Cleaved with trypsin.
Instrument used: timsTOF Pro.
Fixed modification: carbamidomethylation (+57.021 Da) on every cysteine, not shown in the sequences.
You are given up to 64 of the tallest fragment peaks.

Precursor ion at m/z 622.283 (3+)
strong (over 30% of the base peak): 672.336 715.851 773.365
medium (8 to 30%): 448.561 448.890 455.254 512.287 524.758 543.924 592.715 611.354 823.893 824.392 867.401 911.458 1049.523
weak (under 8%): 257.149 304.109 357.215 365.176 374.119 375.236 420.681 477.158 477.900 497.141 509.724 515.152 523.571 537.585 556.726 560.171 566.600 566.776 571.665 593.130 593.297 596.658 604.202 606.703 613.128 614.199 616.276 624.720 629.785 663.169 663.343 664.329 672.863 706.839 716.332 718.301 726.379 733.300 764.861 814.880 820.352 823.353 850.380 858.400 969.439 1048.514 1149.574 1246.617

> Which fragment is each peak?
y4 (512.287), y5 (611.354), y6 (726.379), y8 (911.458), y9 (1048.514), y9²⁺ (524.758), y11 (1246.617), y12²⁺ (672.336), y13²⁺ (715.851), y14²⁺ (773.365), y15²⁺ (823.893), y16²⁺ (867.401), y3-H2O (357.215), y10-NH3²⁺ (566.776), y13-H2O²⁺ (706.839), y15-H2O²⁺ (814.880), y16-H2O²⁺ (858.400), p-H2O³⁺ (616.276), internal STD (304.109), y15²⁺ isotope (824.392)

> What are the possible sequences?
#1 MSTDSPPTHGQDVHVTR (high)

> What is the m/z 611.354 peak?
m/z 611.354 is due to y5, that is, the last 5 residues (VHVTR), charge 1+.

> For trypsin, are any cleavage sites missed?
Missed sites: 0.

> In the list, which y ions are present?
y4, y5, y6, y8, y9, y11, y12, y13, y14, y15 and y16.